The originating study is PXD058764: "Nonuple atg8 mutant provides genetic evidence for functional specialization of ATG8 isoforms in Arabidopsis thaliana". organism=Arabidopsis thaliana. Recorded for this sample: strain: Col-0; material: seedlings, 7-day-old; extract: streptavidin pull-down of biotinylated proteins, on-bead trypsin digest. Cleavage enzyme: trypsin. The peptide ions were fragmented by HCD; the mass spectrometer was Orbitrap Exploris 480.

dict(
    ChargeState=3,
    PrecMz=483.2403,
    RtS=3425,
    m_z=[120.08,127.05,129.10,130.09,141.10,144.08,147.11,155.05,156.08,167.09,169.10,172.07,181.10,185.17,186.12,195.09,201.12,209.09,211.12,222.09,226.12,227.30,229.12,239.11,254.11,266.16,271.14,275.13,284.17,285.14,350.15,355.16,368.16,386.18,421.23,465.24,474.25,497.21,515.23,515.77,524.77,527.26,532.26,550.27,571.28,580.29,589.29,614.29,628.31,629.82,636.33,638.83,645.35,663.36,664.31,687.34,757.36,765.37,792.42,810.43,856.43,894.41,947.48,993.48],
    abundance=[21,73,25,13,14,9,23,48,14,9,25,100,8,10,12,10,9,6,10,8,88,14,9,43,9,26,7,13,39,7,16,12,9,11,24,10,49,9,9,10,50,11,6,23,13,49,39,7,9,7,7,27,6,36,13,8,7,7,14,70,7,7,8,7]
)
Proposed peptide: GNVETHFIEHHK
Probability: 0.99
PTMs: none | Molecular formula: C64H94N20O19 | Calculated mass: 1446.7004 Da | Explained intensity: 70% | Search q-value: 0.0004 | Neutral mass: 1446.699 Da
Ion assignments: 172.07 is b2+, 810.43 is y6+, 524.77 is y8++, 474.25 is y7++, 580.29 is y9-H2O++, 155.05 is b2-NH3+, 239.11 is internal TH, 284.17 is y2+, 589.29 is y9++, 663.36 is y5+, 638.83 is y10++, 266.16 is y2-H2O+, 129.10 is y1-H2O+, 421.23 is y3+, 147.11 is y1+, 550.27 is y4+, 120.08 is imm(F), 350.15 is internal ETH-H2O, 792.42 is y6-H2O+, 130.09 is y1-NH3+, 275.13 is internal HH, 386.18 is internal THF, 527.26 is internal HFIE, 515.77 is y8-H2O++, 465.24 is y7-H2O++, 211.12 is y3++, 368.16 is internal ETH, 254.11 is b3-NH3+, 144.08 is a2+, 229.12 is internal VE, 515.23 is internal ETHF, 201.12 is internal VE-CO, 947.48 is y7+, 687.34 is y11-NH3++, 629.82 is y10-H2O++, 285.14 is internal HF, 271.14 is b3+, 645.35 is y5-H2O+, 532.26 is y4-H2O+